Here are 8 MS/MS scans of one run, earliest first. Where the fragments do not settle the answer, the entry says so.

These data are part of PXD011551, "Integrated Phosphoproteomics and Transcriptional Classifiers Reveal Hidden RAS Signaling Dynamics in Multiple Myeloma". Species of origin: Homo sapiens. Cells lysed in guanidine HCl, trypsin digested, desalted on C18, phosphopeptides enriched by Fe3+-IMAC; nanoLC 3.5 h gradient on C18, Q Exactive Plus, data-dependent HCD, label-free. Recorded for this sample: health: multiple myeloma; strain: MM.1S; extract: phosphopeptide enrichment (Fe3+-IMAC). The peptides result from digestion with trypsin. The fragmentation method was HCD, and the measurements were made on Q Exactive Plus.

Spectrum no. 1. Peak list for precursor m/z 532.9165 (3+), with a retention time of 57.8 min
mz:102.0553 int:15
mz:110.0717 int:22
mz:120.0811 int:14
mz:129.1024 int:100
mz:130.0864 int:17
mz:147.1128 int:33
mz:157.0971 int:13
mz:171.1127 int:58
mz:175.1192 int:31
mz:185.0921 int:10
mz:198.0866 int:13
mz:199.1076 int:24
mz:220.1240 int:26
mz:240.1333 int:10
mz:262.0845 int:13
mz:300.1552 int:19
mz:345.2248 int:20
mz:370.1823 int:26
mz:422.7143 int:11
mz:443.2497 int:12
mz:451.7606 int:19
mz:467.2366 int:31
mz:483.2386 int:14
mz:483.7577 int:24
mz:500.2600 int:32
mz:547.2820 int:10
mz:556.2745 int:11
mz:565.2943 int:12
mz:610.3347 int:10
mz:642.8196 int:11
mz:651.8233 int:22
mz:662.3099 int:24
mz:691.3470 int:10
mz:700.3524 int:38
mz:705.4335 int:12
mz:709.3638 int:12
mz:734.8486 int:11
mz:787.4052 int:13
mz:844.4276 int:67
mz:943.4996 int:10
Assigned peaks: y1 at 175.1192, y3 at 345.2248, y5 at 547.2820, y6 at 662.3099, y10²⁺ at 565.2943, b4-H3PO4 at 370.1823, b5-H3PO4 at 467.2366, b7-H3PO4 at 709.3638, parent-H3PO4³⁺ at 500.2600, imm(E) at 102.0553
Call: RSGS[+79.9663]PLEKDSDGLR, probability 0.85; else RS[+79.9663]GSPLEKDSDGLR, probability 0.15
Calculated mass: 1595.7305 Da
Residues whose order the peaks leave open: R1-S4, P5-K8, S10-D11, G12-L13

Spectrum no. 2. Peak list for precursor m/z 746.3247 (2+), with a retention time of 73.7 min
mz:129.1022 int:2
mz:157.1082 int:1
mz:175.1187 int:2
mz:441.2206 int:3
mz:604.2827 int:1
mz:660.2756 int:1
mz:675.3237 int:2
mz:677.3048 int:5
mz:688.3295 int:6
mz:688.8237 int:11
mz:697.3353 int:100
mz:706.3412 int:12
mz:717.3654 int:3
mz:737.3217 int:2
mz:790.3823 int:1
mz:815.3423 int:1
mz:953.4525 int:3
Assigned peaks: y1 at 175.1187, y6 at 677.3048, y7 at 790.3823, y8 at 953.4525, b6 at 815.3423, y1-H2O at 157.1082, y6-NH3 at 660.2756, b4-H3PO4 at 441.2206, b5-H3PO4 at 604.2827, b6-H3PO4 at 717.3654, parent-H3PO4²⁺ at 697.3353, parent-H2O²⁺ at 737.3217
Call: RSQS[+79.9663]YIPTSGC[+57.0215]R, probability 0.45; else RS[+79.9663]QSYIPTSGC[+57.0215]R, probability 0.45

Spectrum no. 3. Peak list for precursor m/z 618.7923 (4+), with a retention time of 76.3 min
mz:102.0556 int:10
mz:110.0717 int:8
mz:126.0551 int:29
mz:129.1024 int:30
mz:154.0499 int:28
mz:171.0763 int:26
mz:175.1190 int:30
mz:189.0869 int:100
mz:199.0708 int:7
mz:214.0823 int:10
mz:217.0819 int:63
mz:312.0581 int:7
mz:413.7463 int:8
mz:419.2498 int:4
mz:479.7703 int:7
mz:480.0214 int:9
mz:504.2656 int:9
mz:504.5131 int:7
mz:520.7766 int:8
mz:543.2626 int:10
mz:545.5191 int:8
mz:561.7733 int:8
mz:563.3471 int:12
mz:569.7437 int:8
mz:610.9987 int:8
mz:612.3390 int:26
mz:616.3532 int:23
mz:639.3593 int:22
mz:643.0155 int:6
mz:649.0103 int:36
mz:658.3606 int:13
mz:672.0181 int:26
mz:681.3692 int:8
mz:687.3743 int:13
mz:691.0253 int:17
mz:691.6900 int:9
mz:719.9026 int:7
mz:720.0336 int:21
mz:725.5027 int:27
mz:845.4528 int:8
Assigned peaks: y1 at 175.1190, y6 at 725.5027, y10²⁺ at 612.3390, y12²⁺ at 719.9026, y15²⁺ at 845.4528, y18³⁺ at 649.0103, b2 at 217.0819, y10-H3PO4²⁺ at 563.3471, b2-H2O at 199.0708, a2 at 189.0869, internal SGS[+79.9663] at 312.0581, imm(E) at 102.0556, imm(H) at 110.0717
Call: SESGS[+79.9663]PSAGGHSKPPHS[+79.9663]PLVLKR, probability 0.70; else SESGSPS[+79.9663]AGGHSKPPHS[+79.9663]PLVLKR, probability 0.15; else SES[+79.9663]GSPSAGGHSKPPHS[+79.9663]PLVLKR, probability 0.05

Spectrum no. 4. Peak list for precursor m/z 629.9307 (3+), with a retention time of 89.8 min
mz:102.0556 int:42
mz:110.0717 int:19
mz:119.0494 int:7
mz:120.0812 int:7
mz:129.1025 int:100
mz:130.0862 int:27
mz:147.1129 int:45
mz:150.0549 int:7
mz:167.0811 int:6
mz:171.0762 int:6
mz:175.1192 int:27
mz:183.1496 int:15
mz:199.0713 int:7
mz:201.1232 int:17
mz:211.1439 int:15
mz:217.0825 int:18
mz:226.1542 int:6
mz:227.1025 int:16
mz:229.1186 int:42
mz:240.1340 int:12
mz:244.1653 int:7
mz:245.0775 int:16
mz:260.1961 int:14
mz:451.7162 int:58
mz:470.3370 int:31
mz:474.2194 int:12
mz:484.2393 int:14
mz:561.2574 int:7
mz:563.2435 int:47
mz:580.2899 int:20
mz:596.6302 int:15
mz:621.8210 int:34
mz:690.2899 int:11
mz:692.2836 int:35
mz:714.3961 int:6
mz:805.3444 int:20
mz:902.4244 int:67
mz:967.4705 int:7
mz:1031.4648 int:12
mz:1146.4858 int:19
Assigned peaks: y1 at 147.1129, y2 at 260.1961, y4 at 470.3370, y6 at 714.3961, b4 at 474.2194, b5 at 561.2574, b6 at 690.2899, y1-H2O at 129.1025, y1-NH3 at 130.0862, b2-H2O at 240.1340, imm(E) at 102.0556
Call: KESESEDS[+79.9663]SDDEPLIK, probability 0.45; else KESESEDSS[+79.9663]DDEPLIK, probability 0.40

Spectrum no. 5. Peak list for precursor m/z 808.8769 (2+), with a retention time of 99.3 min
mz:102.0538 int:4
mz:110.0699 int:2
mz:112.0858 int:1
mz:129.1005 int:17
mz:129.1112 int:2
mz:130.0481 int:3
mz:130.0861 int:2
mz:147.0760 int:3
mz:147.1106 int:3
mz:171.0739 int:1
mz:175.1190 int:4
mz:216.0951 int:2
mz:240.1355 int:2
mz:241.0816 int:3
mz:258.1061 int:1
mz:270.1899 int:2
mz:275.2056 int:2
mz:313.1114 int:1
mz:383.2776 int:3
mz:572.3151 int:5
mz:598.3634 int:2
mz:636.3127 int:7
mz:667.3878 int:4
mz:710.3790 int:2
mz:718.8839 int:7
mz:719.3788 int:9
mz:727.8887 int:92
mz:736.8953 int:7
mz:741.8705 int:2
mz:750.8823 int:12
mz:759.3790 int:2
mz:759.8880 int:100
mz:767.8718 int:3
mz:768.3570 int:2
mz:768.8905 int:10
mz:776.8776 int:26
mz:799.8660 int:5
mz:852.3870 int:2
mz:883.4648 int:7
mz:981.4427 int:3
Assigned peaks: y1 at 175.1190, y5 at 636.3127, y7 at 852.3870, b2 at 270.1899, b3 at 383.2776, b5 at 598.3634, b8 at 981.4427, y5-CH4SO at 572.3151, b6-H3PO4 at 667.3878, b8-H3PO4 at 883.4648, a1 at 129.1112, parent-H3PO4²⁺ at 759.8880, parent-CH4SO²⁺ at 776.8776, parent-H2O²⁺ at 799.8660, imm(R-NH3) at 112.0858
Call: RILSQS[+79.9663]TDSLNM[+15.9949]R, probability 0.95
Calculated mass: 1615.7389 Da
Residues whose order the peaks leave open: R1-I2, S4-Q5, T7-D8, S9-M12

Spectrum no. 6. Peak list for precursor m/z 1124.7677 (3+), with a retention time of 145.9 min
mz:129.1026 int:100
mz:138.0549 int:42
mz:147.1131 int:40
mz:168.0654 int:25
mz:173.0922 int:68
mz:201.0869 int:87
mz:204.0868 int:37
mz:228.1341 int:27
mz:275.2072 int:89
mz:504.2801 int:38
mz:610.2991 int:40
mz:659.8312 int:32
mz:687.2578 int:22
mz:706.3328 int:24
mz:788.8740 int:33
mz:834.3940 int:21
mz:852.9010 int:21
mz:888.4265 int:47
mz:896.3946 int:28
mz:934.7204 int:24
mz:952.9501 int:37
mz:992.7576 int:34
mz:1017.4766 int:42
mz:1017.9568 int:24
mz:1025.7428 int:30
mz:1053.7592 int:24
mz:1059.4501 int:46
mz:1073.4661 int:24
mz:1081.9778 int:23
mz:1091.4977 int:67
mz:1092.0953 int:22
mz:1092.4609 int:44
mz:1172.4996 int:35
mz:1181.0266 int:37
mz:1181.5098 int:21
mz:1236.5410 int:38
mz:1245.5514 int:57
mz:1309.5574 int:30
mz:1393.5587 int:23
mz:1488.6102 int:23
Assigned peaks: y1 at 147.1131, y2 at 275.2072, y4 at 504.2801, y6 at 706.3328, y7 at 834.3940, y10 at 1091.4977, y11²⁺ at 610.2991, y12²⁺ at 659.8312, y14²⁺ at 788.8740, y15²⁺ at 852.9010, y16²⁺ at 888.4265, y17²⁺ at 952.9501, y18²⁺ at 1017.4766, y19²⁺ at 1081.9778, b2 at 201.0869, y1-H2O at 129.1026, y10-H2O at 1073.4661, y21-H3PO4²⁺ at 1181.0266, y22-H3PO4²⁺ at 1245.5514, y24-H3PO4²⁺ at 1309.5574, y25-NH3²⁺ at 1393.5587, b8-H3PO4 at 687.2578, a2 at 173.0922, parent-H3PO4³⁺ at 1092.0953
Call: AESS[+79.9663]DSGAES[+79.9663]EEEEAQEEVKGAEQSDNDKK, probability 0.40; else AESSDS[+79.9663]GAES[+79.9663]EEEEAQEEVKGAEQSDNDKK, probability 0.30; else AES[+79.9663]SDSGAES[+79.9663]EEEEAQEEVKGAEQSDNDKK, probability 0.30

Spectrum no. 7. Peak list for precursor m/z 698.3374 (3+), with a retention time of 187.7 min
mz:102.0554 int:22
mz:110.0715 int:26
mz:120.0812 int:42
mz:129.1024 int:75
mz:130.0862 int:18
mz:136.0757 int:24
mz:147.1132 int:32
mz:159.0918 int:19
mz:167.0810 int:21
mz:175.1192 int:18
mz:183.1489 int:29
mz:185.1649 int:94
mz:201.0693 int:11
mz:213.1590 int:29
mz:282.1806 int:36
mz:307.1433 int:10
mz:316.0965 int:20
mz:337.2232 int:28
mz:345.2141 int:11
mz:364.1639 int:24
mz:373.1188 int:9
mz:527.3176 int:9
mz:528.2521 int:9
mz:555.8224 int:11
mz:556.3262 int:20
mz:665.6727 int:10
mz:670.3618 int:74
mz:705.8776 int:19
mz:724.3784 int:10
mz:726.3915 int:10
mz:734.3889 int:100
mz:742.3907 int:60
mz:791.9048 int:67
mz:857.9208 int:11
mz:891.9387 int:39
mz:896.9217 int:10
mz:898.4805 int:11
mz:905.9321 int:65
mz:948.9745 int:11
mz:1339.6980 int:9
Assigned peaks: y1 at 147.1132, y2 at 307.1433, y3 at 364.1639, y7 at 742.3907, y8 at 898.4805, y10²⁺ at 555.8224, y13 at 1339.6980, y13²⁺ at 670.3618, y14²⁺ at 705.8776, y15²⁺ at 734.3889, y16²⁺ at 791.9048, b2 at 213.1590, y1-H2O at 129.1024, y1-NH3 at 130.0862, y18-H3PO4²⁺ at 891.9387, b3-H3PO4 at 282.1806, b5-H3PO4 at 528.2521, b15-H3PO4²⁺ at 724.3784, a2 at 185.1649, parent-H3PO4³⁺ at 665.6727
Call: VLS[+79.9663]MDGAGGDVLRPPLAGC[+57.0215]K, probability 0.99
Calculated mass: 2091.9846 Da
Residues whose order the peaks leave open: V1-L2, S3-M4, G8-D10, V11-L12, P14-A17

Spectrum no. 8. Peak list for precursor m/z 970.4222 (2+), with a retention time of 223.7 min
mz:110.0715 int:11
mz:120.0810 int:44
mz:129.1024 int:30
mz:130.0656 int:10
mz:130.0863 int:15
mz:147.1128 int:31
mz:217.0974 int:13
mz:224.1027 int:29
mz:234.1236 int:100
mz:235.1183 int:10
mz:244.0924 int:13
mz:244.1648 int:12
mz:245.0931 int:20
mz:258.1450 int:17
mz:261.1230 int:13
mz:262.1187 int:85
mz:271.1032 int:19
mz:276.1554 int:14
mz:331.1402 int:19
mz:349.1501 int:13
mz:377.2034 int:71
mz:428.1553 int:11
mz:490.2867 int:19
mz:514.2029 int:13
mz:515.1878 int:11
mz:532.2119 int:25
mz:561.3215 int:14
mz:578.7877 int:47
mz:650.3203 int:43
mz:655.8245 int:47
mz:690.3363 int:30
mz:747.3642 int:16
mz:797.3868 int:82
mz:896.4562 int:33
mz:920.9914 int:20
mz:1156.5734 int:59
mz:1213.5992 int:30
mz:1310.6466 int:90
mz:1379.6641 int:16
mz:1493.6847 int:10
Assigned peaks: y1 at 147.1128, y2 at 276.1554, y3 at 377.2034, y4 at 490.2867, y5 at 650.3203, y6 at 797.3868, y7 at 896.4562, y9 at 1156.5734, y9²⁺ at 578.7877, y10 at 1213.5992, y11 at 1310.6466, y11²⁺ at 655.8245, b2 at 262.1187, b3 at 349.1501, y1-H2O at 129.1024, y1-NH3 at 130.0863, y2-H2O at 258.1450, y12-H3PO4 at 1379.6641, y12-H3PO4²⁺ at 690.3363, y13-H3PO4²⁺ at 747.3642, b2-NH3 at 245.0931, b3-H2O at 331.1402, b5-H3PO4 at 532.2119, a2 at 234.1236, internal PY at 261.1230, imm(F) at 120.0810
Call: NFSNS[+79.9663]PGPYVFC[+57.0215]ITEK, probability 0.99
Calculated mass: 1938.8223 Da
Residues whose order the peaks leave open: N1-F2, N4-S5, P8-Y9